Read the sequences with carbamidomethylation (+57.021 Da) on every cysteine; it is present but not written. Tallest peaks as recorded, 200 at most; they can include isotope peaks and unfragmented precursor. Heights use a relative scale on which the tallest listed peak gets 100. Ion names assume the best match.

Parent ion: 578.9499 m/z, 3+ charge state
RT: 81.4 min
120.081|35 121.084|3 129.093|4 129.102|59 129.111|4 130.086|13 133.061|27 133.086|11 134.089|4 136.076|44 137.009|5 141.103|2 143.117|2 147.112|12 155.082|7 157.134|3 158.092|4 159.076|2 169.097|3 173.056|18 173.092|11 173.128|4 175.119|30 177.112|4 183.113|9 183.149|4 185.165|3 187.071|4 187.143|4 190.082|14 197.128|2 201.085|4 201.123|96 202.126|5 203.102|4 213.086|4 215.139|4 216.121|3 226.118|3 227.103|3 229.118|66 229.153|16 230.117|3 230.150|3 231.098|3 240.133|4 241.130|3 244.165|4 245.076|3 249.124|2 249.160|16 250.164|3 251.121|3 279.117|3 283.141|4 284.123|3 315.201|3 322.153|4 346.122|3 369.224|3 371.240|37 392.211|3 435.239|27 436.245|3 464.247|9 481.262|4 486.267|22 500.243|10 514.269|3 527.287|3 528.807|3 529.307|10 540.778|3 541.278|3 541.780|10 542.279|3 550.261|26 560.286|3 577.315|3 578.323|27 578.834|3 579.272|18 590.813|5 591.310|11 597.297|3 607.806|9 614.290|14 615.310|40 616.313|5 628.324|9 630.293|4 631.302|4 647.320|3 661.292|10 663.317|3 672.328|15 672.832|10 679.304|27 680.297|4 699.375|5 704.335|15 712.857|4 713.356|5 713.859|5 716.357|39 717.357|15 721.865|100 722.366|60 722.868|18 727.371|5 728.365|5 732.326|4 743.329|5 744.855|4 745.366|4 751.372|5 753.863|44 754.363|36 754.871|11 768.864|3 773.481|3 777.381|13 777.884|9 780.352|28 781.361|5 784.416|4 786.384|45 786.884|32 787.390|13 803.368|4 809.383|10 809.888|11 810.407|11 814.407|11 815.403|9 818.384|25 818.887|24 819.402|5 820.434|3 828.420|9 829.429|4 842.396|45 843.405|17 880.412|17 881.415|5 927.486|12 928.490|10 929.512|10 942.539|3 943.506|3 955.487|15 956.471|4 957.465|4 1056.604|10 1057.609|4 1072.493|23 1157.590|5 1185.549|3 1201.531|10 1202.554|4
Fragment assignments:
- y1 +R, 175.119
- y2 +M[+15.9949], 322.153
- y3 +I, 435.239
- y4 +D, 550.261
- y5 +E, 679.304
- y6 +T, 780.352
- y11^2, 704.335
- y12^2 +V, 753.863
- y13^2 +E, 818.384
- b2 +VE, 229.118
- b6, 728.365
- b7 +N, 842.396
- b8 +L, 955.487
- b10 +TE, 1185.549
- y1-NH3, 158.092
- y3-CH4SO, 371.240
- y4-CH4SO, 486.267
- y5-CH4SO, 615.310
- y5-H2O, 661.292
- y6-CH4SO, 716.357
- y10-NH3^2, 631.302
- y11-CH4SO^2, 672.328
- y12-CH4SO^2, 721.865
- y12-H2O^2, 744.855
- y13-CH4SO^2, 786.384
- y13-H2O^2, 809.383
- a2, 201.123
- a7, 814.407
- a8, 927.486
- int(TED), 346.122
- int(VERD), 500.243
- a2 13C, 202.126
- y3 13C, 436.245
- y5-CH4SO 13C, 616.313
- y11-CH4SO^2 13C, 672.832
- y6-CH4SO 13C, 717.357
- y12-CH4SO^2 13C, 722.366
- y12-CH4SO^2 13C2, 722.868
- y12^2 13C, 754.363
- y12^2 13C2, 754.871
- y6 13C, 781.361
- y13-CH4SO^2 13C, 786.884
- y13-CH4SO^2 13C2, 787.390
- y13-H2O^2 13C, 809.888
- y13^2 13C, 818.887
- b7 13C, 843.405
- a8 13C, 928.490
Possible sequences: {"VEVERDNLTEDIM[+15.9949]R": "99%"}
PTMs: oxidation on M13
Precursor error: +1.4 ppm
Explained intensity: 57%
Cleavages seen: 11 of 13
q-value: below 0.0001
Source protein: Vimentin (VIM, G7N1N6)
Location: 171-184
Taxon: Macaca mulatta
Precursor neutral mass: 1733.828 Da
Stretches of unproven order: E4-D6

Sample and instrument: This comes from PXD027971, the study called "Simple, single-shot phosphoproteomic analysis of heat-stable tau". The study's record names Macaca mulatta and Rattus norvegicus. The sample: material: dorsolateral prefrontal cortex; time: 15.5 years of age; age group: young; extract: heat-stable fraction, total lysate (unenriched). The proteins were cleaved with trypsin. Spectra were acquired on Q Exactive.